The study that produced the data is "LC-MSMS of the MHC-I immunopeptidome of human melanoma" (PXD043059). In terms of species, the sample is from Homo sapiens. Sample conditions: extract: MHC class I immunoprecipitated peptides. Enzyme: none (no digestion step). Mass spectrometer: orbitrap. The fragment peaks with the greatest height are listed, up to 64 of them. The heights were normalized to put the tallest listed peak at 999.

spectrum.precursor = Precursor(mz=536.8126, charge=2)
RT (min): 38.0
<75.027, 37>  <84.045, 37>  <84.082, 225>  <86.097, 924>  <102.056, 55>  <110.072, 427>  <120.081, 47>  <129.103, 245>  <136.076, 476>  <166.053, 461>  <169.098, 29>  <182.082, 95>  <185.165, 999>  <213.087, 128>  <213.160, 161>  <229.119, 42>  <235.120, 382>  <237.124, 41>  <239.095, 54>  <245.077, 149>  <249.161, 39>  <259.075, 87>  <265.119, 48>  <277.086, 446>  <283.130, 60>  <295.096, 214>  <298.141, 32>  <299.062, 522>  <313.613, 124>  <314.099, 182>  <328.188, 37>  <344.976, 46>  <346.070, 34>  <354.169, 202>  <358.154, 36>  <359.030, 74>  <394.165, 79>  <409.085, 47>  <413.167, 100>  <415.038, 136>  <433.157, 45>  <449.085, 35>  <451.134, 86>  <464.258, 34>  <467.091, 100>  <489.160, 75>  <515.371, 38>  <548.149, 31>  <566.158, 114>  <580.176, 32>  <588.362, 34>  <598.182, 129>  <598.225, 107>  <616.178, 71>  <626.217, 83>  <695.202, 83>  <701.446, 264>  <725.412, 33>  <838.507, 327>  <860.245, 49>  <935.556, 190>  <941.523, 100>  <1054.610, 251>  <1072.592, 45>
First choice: HPHWKVRL
Confidence: 99%
Chemical formula: C51H77N17O9
Precursor error: +1.5 ppm
Backbone bonds with an ion: 5 of 7
Protein's organism: Homo sapiens
Order not fixed by the main ion series: K5-R7
Annotated peaks: y4 515.371; y5 701.446; y6 838.507; y7 935.556; b2 235.120; b7 941.523; b3-H2O 354.169; imm. K-NH3 84.082; imm. L/I 86.097; imm. H 110.072